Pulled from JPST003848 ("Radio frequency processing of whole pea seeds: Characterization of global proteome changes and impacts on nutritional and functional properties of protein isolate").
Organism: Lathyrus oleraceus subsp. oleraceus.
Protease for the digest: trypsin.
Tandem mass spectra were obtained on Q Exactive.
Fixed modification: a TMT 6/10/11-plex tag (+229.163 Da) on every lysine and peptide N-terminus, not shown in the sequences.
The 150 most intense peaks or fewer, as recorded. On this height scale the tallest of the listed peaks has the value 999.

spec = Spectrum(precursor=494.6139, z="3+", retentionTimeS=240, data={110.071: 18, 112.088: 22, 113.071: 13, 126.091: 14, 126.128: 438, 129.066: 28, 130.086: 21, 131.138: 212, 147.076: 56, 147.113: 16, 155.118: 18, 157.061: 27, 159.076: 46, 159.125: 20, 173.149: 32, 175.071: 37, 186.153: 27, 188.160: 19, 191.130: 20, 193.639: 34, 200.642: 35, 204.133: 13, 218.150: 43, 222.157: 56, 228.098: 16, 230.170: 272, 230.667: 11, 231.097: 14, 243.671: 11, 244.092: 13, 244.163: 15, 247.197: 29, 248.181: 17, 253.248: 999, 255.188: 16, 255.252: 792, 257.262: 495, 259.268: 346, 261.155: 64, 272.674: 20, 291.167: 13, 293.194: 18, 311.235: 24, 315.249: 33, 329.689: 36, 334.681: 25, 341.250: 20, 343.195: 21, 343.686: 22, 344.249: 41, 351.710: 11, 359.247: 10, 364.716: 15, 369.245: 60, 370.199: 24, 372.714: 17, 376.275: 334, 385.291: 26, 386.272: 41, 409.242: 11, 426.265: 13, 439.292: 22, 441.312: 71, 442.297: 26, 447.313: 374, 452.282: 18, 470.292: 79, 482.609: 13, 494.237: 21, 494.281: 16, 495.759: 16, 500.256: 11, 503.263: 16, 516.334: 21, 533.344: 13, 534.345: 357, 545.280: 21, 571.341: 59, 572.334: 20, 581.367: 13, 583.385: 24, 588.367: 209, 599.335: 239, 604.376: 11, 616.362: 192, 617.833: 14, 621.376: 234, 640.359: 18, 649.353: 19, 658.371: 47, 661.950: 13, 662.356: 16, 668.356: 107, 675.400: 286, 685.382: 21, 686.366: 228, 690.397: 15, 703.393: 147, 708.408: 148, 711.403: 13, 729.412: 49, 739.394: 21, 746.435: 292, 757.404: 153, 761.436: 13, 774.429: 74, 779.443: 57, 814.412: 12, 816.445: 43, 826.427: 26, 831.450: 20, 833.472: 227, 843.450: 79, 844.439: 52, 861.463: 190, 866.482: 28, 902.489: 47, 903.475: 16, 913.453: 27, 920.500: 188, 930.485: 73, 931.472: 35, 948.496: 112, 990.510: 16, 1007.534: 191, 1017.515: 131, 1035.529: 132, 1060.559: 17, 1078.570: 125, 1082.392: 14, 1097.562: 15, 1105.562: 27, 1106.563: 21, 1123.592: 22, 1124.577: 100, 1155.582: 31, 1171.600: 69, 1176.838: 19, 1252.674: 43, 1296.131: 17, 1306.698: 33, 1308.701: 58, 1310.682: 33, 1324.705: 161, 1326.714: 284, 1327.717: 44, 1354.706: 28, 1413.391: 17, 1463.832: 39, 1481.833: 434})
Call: RTESASSSAK [very high, 99%]
Elemental formula: C55[13C]8H110N16[15N]2O22
Error: -3.5 ppm
Explained intensity: 52%
Bonds covered: 9 of 9
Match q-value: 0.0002
Organism: Pisum sativum
Precursor neutral mass: 1480.820 Da
Stretches of unproven order: none
Annotation:
126.13: reporter
1481.83: precursor
447.31: y2
534.35: y3
376.28: y1
746.44: a5
675.40: a4
230.17: cleaved tag
599.34: b3-NH3
621.38: y4
686.37: b4-NH3
833.47: a6
131.14: reporter
588.37: a3
616.36: b3
1007.53: a8
861.46: b6
920.50: a7
757.40: b5-NH3
708.41: y5
703.39: b4
1035.53: b8
1017.52: b8-H2O
948.50: b7
843.45: b6-H2O
470.29: b2-NH3
774.43: b5
930.49: b7-H2O
779.44: y6
844.44: b6-NH3
386.27: b1
931.47: b7-NH3
193.64: b1++
866.48: y7
343.69: b4-NH3++
112.09: imm(R-NH3)
685.38: b4-H2O
516.33: y3-H2O
343.20: b4-H2O++
690.40: y5-H2O
244.16: b2++
761.44: y6-H2O
359.25: y1-NH3